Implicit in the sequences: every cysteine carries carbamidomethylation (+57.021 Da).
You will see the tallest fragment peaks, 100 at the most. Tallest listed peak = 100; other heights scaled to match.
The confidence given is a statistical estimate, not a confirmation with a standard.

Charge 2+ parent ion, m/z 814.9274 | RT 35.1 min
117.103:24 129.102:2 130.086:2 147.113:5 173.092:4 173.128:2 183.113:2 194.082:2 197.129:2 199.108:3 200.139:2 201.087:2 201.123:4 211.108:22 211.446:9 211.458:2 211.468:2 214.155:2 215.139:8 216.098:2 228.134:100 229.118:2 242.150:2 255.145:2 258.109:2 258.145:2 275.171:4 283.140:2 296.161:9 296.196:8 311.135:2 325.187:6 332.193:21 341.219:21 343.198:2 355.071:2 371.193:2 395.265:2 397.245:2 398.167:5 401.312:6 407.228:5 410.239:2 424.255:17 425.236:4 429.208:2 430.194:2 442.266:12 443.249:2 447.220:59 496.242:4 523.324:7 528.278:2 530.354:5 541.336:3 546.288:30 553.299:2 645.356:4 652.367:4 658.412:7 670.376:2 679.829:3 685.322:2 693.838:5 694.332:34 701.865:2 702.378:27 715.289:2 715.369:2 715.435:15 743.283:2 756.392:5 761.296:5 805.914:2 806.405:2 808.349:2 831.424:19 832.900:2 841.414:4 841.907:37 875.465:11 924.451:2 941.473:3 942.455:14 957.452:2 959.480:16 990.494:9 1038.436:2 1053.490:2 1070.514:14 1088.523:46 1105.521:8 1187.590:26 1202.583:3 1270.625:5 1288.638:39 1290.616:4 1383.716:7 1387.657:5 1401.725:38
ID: VQLTVEQEGVVN(+0.98)GQK
P(correct): 99%
PTMs: deamidation on N12; Monoisotopic mass: 1627.8417 Da; Precursor mass error: -0.9 ppm; Backbone bonds with an ion: 13 of 14; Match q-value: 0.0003; Source protein: Slr1301 protein (slr1301, P72839); Organism: Synechocystis sp.
Assigned peaks:
129.102 → y1-H2O
130.086 → y1-NH3
147.113 → y1
173.128 → internal-TV-CO
183.113 → internal-TV-H2O
197.129 → internal-LT-H2O
200.139 → a2
201.123 → internal-TV
211.108 → b2-NH3
214.155 → internal-QL-CO
215.139 → internal-LT
228.134 → b2
229.118 → internal-VE
242.150 → internal-QL
258.109 → internal-EQ
258.145 → y2-NH3
275.171 → y2
325.187 → internal-QLT-H2O
332.193 → y3
341.219 → b3
343.198 → internal-QLT
371.193 → internal-GVVN(+0.98)
424.255 → b4-H2O
425.236 → b4-NH3
429.208 → y4-H2O
430.194 → y4-NH3
442.266 → b4
443.249 → internal-LTVE
447.220 → y4
523.324 → b5-H2O
541.336 → b5
546.288 → y5
645.356 → y6
652.367 → b6-H2O
670.376 → b6
702.378 → y7
756.392 → y14-H2O^2+
831.424 → y8
941.473 → y9-H2O
942.455 → y9-NH3
959.480 → y9
1070.514 → y10-H2O
1088.523 → y10
1187.590 → y11
1270.625 → y12-H2O
1288.638 → y12
1383.716 → y13-H2O
1401.725 → y13

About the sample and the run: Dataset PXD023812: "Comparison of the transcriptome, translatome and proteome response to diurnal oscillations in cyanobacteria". Source organism: Synechocystis sp. PCC 6803 substr. GT-I. Recorded for this sample: strain: PCC 6803 substrain GT-I; material: cells; medium: BG-11; setting: turbidostat photobioreactor, artificial day-night light regime, 7% CO2. Protein cleavage by trypsin. The instrument was Q Exactive HF, and the fragmentation method was HCD.